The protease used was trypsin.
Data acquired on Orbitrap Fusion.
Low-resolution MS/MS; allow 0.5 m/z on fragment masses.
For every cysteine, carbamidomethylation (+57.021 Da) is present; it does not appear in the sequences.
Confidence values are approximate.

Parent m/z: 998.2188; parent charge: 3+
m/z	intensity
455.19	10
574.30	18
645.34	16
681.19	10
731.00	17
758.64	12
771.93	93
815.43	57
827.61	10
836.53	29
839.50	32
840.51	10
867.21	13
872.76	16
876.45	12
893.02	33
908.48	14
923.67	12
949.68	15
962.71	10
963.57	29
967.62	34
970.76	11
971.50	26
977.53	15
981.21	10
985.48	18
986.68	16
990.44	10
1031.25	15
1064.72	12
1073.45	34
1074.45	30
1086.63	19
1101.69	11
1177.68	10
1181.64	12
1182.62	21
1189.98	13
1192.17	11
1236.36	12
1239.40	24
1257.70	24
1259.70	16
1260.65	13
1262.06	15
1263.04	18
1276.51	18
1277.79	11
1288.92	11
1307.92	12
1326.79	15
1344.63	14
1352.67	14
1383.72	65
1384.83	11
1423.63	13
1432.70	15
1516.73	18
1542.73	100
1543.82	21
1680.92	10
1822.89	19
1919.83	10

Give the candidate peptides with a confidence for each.
1. KVIEGSSYVTIVTVGEAGEPHPIIVGNVK [confident, 99%]

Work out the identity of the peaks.
839.50	y8
840.51	y8+i
867.21	b17^2
908.48	y18^2
949.68	b28^3 or y28-H2O^3
963.57	b9
1073.45	y10
1177.68	b11
1182.62	b23^2
1189.98	y23^2
1239.40	b24^2
1259.70	y12
1260.65	y12+i
1262.06	y25^2
1276.51	b12
1288.92	b25^2
1326.79	y26^2
1383.72	y27^2
1423.63	b28^2 or y28-H2O^2
1432.70	y28^2
1516.73	y15
1919.83	b19